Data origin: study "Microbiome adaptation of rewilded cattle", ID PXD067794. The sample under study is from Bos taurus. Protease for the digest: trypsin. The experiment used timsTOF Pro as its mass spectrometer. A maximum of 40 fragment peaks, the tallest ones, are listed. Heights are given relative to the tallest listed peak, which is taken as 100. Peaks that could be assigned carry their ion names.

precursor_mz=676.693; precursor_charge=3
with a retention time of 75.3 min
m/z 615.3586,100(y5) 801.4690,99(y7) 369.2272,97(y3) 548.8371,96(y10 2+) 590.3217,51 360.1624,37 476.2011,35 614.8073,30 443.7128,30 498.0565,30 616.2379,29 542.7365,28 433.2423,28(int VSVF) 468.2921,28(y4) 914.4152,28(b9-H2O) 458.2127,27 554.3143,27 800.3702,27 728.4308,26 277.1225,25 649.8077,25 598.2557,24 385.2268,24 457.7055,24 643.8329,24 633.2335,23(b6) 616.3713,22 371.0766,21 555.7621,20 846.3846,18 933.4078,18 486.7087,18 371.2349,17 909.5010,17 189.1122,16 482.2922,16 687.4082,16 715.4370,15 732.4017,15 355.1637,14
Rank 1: SESEAEVLSPVVSVFVPPR (probable)
Calculated mass: 2027.0575 Da | Bonds covered: 6 of 18 | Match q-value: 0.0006 | From protein: Ig mu chain C region (A0A3Q1M032) | Measured neutral mass: 2027.057 Da